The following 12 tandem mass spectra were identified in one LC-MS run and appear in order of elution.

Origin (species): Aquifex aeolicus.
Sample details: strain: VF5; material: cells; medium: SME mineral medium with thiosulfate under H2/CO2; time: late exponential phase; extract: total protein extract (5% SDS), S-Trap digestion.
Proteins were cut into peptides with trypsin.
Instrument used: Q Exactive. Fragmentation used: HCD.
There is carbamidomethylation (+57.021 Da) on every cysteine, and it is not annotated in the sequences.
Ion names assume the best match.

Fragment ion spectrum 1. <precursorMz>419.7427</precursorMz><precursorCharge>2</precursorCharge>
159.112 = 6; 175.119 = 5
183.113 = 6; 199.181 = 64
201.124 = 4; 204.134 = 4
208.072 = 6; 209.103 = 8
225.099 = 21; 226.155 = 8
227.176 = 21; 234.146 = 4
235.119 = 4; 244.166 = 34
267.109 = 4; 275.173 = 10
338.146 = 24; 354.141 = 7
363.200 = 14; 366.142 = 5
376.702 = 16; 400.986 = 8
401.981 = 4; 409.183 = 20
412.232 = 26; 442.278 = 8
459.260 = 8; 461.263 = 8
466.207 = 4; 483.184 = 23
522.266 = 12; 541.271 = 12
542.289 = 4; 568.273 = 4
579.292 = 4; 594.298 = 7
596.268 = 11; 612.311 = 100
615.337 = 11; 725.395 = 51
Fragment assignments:
mz,ion
204.13,y(2)
275.17,y(3)
412.23,y(4)
541.27,y(5)
612.31,y(6)
725.40,y(7)
363.20,y(7)^2
227.18,b(2)
594.30,y(6)-H2O
199.18,a(2)
209.10,int(HA)
267.11,int(EH)
338.15,int(AEH)
409.18,int(AEHA)
Candidates, best first:
1) ILAEHAGK (99%)
PTMs: none | Formula: C37H63N11O11 | Share of listed intensity explained: 61% | Backbone bonds with an ion: 6 of 7 | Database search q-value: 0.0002 | Protein match: 3-isopropylmalate dehydratase large subunit (leuC, O67078)

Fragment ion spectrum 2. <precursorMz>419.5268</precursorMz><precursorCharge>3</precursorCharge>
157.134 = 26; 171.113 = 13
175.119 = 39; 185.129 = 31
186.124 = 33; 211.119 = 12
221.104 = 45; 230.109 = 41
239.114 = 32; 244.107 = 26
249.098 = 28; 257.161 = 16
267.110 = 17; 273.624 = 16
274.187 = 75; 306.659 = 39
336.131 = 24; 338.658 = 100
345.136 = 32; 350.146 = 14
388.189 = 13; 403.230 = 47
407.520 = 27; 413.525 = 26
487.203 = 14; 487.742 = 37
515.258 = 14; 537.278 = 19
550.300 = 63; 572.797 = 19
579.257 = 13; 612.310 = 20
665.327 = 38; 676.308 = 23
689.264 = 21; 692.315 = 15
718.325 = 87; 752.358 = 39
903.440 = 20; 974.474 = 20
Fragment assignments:
mz,ion
175.12,y(1)
274.19,y(2)
403.23,y(3)
550.30,y(4)
665.33,y(5)
752.36,y(6)
267.11,b(2)
257.16,y(2)-NH3
249.10,b(2)-H2O
350.15,b(3)-H2O
487.20,b(4)-H2O
244.11,b(4)-H2O^2
689.26,b(6)-H2O
345.14,b(6)-H2O^2
239.11,a(2)
413.53,prec-H2O^3
Candidates, best first:
1) EHTHSDFEVR (99%)
PTMs: none | Formula: C53H77N17O19 | Share of listed intensity explained: 43% | Backbone bonds with an ion: 7 of 9 | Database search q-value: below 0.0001 | Protein match: Acireductone dioxygenase (mtnD, O67785)

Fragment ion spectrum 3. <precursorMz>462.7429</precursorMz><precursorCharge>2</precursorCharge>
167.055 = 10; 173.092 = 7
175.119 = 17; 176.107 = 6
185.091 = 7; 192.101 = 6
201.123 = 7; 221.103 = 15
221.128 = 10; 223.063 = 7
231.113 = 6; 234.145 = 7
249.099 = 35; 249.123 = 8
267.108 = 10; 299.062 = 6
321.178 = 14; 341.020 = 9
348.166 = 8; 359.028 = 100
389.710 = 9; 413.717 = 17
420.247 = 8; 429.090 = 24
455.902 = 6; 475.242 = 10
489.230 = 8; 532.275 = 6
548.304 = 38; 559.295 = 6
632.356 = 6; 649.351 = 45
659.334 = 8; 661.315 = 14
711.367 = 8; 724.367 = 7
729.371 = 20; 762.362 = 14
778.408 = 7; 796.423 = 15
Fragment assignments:
mz,ion
234.15,y(2)
321.18,y(3)
420.25,y(4)
548.30,y(6)
649.35,y(7)
796.42,y(8)
778.41,y(8)-H2O
389.71,y(8)-H2O^2
Candidates, best first:
1) GAFTGAVSSK (99%)
PTMs: none | Formula: C40H65N11O14 | Share of listed intensity explained: 25% | Backbone bonds with an ion: 6 of 9 | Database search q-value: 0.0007 | Protein match: Transcriptional regulator (NtrC family) (ntrC1, O67198)

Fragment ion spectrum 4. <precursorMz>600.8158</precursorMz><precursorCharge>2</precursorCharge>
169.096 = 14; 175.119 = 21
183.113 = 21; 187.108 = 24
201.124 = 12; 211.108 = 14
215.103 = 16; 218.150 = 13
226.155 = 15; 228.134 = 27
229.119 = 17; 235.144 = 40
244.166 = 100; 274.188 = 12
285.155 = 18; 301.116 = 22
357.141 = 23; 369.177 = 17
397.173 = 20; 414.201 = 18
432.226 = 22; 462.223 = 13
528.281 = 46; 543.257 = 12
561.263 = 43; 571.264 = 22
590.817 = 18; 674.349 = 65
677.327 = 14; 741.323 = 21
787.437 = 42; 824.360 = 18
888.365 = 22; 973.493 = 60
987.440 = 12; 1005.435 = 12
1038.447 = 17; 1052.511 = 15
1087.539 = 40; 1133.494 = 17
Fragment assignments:
mz,ion
432.23,y(4)
561.26,y(5)
674.35,y(6)
787.44,y(7)
973.49,y(9)
1087.54,y(10)
228.13,b(2)
285.16,b(3)
414.20,b(4)
187.11,y(2)-NH3
543.26,y(5)-H2O
211.11,b(2)-NH3
397.17,b(4)-NH3
301.12,int(NGE)
Candidates, best first:
1) INGEILENNGK (99%)
PTMs: none | Formula: C50H85N15O19 | Share of listed intensity explained: 43% | Backbone bonds with an ion: 7 of 10 | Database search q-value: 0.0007 | Protein match: CRISPR associated protein Cas6 C-terminal domain-containing protein (aq_173, O66560)

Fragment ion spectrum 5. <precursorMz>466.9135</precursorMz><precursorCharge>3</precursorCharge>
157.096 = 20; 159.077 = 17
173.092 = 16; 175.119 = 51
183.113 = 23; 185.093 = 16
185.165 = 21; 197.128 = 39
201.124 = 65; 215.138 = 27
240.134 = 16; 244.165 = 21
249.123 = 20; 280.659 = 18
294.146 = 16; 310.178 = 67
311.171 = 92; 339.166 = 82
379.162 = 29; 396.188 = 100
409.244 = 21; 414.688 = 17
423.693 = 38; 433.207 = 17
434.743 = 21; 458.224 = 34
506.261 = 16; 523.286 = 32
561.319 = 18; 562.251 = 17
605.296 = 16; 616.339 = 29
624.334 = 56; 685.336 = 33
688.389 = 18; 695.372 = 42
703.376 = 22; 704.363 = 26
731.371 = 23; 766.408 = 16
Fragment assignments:
mz,ion
310.18,y(2)
409.24,y(3)
523.29,y(4)
624.33,y(5)
695.37,y(6)
766.41,y(7)
704.36,b(6)
506.26,y(4)-NH3
Candidates, best first:
1) VKEFEAATNVYK (99%)
PTMs: none | Formula: C64H99N15O20 | Share of listed intensity explained: 22% | Backbone bonds with an ion: 6 of 11 | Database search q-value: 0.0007 | Protein match: Uncharacterized protein aq_2088 (aq_2088, O67861)

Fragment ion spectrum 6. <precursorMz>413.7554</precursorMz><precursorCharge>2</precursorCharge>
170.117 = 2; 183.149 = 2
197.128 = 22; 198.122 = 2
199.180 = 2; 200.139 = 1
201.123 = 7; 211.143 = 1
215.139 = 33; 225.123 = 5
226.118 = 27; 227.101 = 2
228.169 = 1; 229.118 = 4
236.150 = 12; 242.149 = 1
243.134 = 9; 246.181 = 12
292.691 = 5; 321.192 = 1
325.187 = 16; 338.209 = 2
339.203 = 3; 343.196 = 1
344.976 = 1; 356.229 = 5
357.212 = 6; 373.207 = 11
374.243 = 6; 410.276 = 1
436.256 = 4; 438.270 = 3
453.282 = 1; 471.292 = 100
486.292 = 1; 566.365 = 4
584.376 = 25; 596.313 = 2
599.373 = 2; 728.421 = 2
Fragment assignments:
mz,ion
246.18,y(2)
374.24,y(3)
471.29,y(4)
236.15,y(4)^2
584.38,y(5)
292.69,y(5)^2
243.13,b(2)
228.17,y(2)-H2O
356.23,y(3)-H2O
357.21,y(3)-NH3
453.28,y(4)-H2O
225.12,b(2)-H2O
338.21,b(3)-H2O
215.14,a(2)
183.15,int(LP-CO)
198.12,int(PQ-CO)
211.14,int(LP)
226.12,int(PQ)
325.19,int(PQV)
339.20,int(LPQ)
438.27,int(LPQV)
Candidates, best first:
1) EILPQVK (98%)
PTMs: none | Formula: C38H67N9O11 | Share of listed intensity explained: 79% | Backbone bonds with an ion: 4 of 6 | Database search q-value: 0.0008 | Protein match: Uncharacterized protein aq_2088 (aq_2088, O67861)

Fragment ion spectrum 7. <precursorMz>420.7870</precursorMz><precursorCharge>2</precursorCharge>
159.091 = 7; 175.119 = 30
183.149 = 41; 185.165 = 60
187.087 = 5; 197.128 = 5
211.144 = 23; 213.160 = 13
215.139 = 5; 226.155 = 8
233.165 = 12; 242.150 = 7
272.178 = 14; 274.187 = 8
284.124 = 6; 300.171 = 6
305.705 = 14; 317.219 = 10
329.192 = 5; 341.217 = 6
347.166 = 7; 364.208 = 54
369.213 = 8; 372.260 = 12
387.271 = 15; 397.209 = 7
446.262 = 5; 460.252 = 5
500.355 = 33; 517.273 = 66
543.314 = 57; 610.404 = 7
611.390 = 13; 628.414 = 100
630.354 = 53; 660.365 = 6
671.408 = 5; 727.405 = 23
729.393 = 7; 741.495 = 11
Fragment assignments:
mz,ion
175.12,y(1)
274.19,y(2)
387.27,y(3)
500.36,y(4)
628.41,y(5)
741.50,y(6)
213.16,b(2)
341.22,b(3)
611.39,y(5)-NH3
185.17,a(2)
Candidates, best first:
1) VIQILVR (99%)
PTMs: none | Formula: C39H73N11O9 | Share of listed intensity explained: 37% | Backbone bonds with an ion: 6 of 6 | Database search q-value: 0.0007 | Protein match: ATP-dependent Clp protease (clpC, O67325)

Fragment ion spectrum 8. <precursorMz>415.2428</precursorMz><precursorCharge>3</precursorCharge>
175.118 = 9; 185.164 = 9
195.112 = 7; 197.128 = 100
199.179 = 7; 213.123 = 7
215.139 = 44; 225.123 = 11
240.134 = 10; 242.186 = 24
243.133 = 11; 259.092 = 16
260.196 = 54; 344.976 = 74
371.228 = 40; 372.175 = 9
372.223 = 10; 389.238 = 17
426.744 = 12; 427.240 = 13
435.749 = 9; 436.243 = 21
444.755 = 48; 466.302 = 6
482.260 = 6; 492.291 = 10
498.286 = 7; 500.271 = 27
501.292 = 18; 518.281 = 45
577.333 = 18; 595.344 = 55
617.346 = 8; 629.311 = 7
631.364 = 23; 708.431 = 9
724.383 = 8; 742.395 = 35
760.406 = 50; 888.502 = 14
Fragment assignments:
mz,ion
260.20,y(2)
389.24,y(3)
518.28,y(4)
631.36,y(5)
760.41,y(6)
888.50,y(7)
444.76,y(7)^2
501.29,y(8)^2
243.13,b(2)
242.19,y(2)-H2O
371.23,y(3)-H2O
500.27,y(4)-H2O
742.40,y(6)-H2O
435.75,y(7)-H2O^2
436.24,y(7)-NH3^2
492.29,y(8)-H2O^2
225.12,b(2)-H2O
466.30,b(4)-H2O
595.34,b(5)-H2O
708.43,b(6)-H2O
215.14,a(2)
259.09,int(EE)
372.18,int(ELE)
Candidates, best first:
1) EIIKELEELK (99%)
PTMs: none | Formula: C56H98N12O19 | Share of listed intensity explained: 66% | Backbone bonds with an ion: 7 of 9 | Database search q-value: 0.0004 | Protein match: Uncharacterized protein (aq_199, O66578)

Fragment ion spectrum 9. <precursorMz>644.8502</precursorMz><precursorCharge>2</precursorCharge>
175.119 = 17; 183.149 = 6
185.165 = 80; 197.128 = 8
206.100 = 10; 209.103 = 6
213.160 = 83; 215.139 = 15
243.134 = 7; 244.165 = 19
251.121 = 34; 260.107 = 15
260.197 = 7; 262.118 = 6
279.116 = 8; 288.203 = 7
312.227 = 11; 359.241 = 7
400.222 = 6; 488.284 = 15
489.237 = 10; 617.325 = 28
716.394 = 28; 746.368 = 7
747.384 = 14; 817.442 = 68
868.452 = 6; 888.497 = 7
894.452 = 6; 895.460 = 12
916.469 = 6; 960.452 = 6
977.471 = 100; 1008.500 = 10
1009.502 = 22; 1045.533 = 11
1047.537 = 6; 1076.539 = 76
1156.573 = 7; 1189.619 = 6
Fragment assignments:
mz,ion
175.12,y(1)
288.20,y(2)
359.24,y(3)
488.28,y(4)
617.33,y(5)
716.39,y(6)
817.44,y(7)
977.47,y(8)
489.24,y(8)^2
1076.54,y(9)
1189.62,y(10)
213.16,b(2)
312.23,b(3)
400.22,y(7)-H2O^2
960.45,y(8)-NH3
185.17,a(2)
260.11,int(VC)
Candidates, best first:
1) VLVCTVEEAIR (99%)
PTMs: only the fixed ones | Formula: C55H97N15O18S | Share of listed intensity explained: 70% | Backbone bonds with an ion: 10 of 10 | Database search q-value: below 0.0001 | Protein match: 2-amino-3,7-dideoxy-D-threo-hept-6-ulosonate synthase (aroA', O67506)

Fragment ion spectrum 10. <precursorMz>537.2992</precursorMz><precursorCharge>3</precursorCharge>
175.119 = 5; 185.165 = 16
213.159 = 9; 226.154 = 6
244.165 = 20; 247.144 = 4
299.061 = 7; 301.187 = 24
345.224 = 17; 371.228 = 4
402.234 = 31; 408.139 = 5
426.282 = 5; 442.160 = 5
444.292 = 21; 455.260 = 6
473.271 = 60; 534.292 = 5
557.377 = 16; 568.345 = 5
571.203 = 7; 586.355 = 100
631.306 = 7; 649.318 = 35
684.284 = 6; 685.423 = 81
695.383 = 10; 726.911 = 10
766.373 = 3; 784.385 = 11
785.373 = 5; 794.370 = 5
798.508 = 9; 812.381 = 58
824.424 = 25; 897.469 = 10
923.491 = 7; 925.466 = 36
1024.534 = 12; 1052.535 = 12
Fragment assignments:
mz,ion
244.17,y(2)
301.19,y(3)
402.23,y(4)
473.27,y(5)
586.36,y(6)
685.42,y(7)
798.51,y(8)
371.23,b(3)
534.29,b(4)
649.32,b(5)
812.38,b(6)
925.47,b(7)
1024.53,b(8)
226.15,y(2)-H2O
455.26,y(5)-H2O
568.35,y(6)-H2O
631.31,b(5)-H2O
794.37,b(6)-H2O
784.39,a(6)
897.47,a(7)
185.17,int(LV-CO)
213.16,int(LV)
408.14,int(EYD)
442.16,int(YDY)
571.20,int(EYDY)
Candidates, best first:
1) KIEYDYLVIATGPK (99%)
PTMs: none | Formula: C76H120N16O22 | Share of listed intensity explained: 79% | Backbone bonds with an ion: 10 of 13 | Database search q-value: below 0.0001 | Protein match: Sulfide-quinone reductase (sqr, O67931)

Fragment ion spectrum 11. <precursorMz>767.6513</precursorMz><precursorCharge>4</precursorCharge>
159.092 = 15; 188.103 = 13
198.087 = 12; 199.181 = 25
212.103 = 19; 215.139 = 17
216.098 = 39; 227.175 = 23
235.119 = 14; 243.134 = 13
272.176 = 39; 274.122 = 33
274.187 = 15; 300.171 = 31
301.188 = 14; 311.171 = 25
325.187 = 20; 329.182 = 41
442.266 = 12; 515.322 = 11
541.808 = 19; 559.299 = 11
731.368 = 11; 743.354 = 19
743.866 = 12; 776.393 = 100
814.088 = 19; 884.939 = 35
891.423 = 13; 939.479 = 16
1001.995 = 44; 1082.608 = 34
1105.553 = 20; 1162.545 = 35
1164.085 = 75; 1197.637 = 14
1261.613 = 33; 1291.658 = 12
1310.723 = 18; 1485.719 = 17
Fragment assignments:
mz,ion
274.19,y(2)
731.37,y(6)
1485.72,y(13)
884.94,y(16)^2
1002.00,y(18)^2
1164.09,y(21)^2
776.39,y(21)^3
814.09,y(22)^3
216.10,b(2)
329.18,b(3)
442.27,b(4)
198.09,b(2)-H2O
311.17,b(3)-H2O
188.10,a(2)
301.19,a(3)
199.18,int(LL-CO)
212.10,int(PN)
215.14,int(TL)
227.18,int(LL)
235.12,int(PH)
272.18,int(LW-CO)
300.17,int(LW)
325.19,int(IPN)
559.30,int(PNLPH)
159.09,imm(W)
Candidates, best first:
1) NTLLWIPNLPHPSVPVGEDEKDNVEVR (90%)
PTMs: none | Formula: C137H215N37O43 | Share of listed intensity explained: 69% | Backbone bonds with an ion: 10 of 26 | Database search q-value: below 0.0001 | Protein match: Serine--tRNA ligase (serS, O66647)

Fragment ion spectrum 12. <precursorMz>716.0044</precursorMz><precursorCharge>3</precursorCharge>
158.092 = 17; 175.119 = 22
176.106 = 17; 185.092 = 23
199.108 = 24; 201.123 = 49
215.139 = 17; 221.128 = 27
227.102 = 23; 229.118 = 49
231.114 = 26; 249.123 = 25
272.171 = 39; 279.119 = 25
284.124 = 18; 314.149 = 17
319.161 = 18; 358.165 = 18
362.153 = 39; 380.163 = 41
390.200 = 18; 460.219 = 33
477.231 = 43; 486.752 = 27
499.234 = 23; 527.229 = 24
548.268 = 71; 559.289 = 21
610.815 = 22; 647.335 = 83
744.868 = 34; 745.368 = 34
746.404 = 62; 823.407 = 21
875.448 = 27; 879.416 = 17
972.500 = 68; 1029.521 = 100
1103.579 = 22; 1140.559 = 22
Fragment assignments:
mz,ion
319.16,y(3)
390.20,y(4)
477.23,y(5)
548.27,y(6)
647.34,y(7)
746.40,y(8)
875.45,y(9)
972.50,y(10)
486.75,y(10)^2
1029.52,y(11)
744.87,y(15)^2
249.12,b(2)
380.16,b(3)
527.23,b(4)
1140.56,y(12)-NH3
231.11,b(2)-H2O
362.15,b(3)-H2O
221.13,a(2)
499.23,a(4)
185.09,int(PS)
199.11,int(PE-CO)
201.12,int(EV-CO)
227.10,int(PE)
229.12,int(EV)
279.12,int(MF)
284.12,int(GPE)
460.22,int(PSFQ)
745.37,y(15)^2 iso1
Candidates, best first:
1) FTMFMPSFQGPEVVASAGDK (99%)
PTMs: none | Formula: C97H144N22O29S2 | Share of listed intensity explained: 81% | Backbone bonds with an ion: 13 of 19 | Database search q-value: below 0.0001 | Protein match: Sulfide-quinone reductase (sqr, O67931)